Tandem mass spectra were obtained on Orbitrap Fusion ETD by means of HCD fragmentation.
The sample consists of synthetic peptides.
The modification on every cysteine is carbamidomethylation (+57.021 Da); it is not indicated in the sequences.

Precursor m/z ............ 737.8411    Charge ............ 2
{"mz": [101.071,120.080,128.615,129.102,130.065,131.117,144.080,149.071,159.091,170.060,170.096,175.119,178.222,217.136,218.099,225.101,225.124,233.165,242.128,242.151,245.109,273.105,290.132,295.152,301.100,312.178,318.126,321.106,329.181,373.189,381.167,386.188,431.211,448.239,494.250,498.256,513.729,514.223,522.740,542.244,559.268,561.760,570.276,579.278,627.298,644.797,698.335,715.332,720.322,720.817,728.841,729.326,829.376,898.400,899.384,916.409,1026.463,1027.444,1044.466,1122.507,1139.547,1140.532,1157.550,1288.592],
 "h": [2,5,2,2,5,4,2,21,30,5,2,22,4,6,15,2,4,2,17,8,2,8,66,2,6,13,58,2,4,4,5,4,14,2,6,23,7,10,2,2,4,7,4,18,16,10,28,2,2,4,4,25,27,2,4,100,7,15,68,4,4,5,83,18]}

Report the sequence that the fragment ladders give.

The neutral mass is 1473.668 Da for the 2+ precursor at m/z 737.8411.

y-ion ladder, read starting at the C-terminus, from H2O plus a proton (19.018):
y1 175.119: +156.101 = R
y2 312.178: +137.059 = H
y3 498.256: +186.078 = W
y4 627.298: +129.042 = E
y5 698.335: +71.037 = A
y6 829.376: +131.041 = M
y7 916.409: +87.033 = S
y8 1044.466: +128.057 = Q
y9 1157.550: +113.084 = L/I
y10 1288.592: +131.042 = M
From the final y ion to the full peptide (MH+): 186.08 = W

b series read N-terminus first; origin at a proton (1.007):
b2 318.126: +317.119 = a gap that fits M + W (order open)
b3 431.211: +113.085 = L/I
b4 559.268: +128.057 = Q

The peptide in the match is WMLQSMAEWHR, at 1473.665 Da by calculation. The steps do not tell L from I, so the letters chosen there are not shown by the ladders.

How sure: very strong
Peaks accounted for:
* 101.07 = Imm-Q
* 159.09 = Imm-W
* 175.12 = y1
* 242.15 = int. LQ
* 290.13 = a2
* 295.15 = y2-17
* 312.18 = y2
* 318.13 = b2
* 329.18 = int. LQS
* 373.19 = int. MLQ
* 431.21 = b3
* 498.26 = y3
* 513.73 = y8-18(2+)
* 514.22 = y8-17(2+)
* 522.74 = y8(2+)
* 542.24 = b4-17
* 559.27 = b4
* 570.28 = y9-18(2+)
* 579.28 = y9(2+)
* 627.30 = y4
* 644.80 = y10(2+)
* 698.34 = y5
* 729.33 = p-17(2+)
* 829.38 = y6
* 898.40 = y7-18
* 899.38 = y7-17
* 916.41 = y7
* 1026.46 = y8-18
* 1027.44 = y8-17
* 1044.47 = y8
* 1139.55 = y9-18
* 1140.53 = y9-17
* 1157.55 = y9
* 1288.59 = y10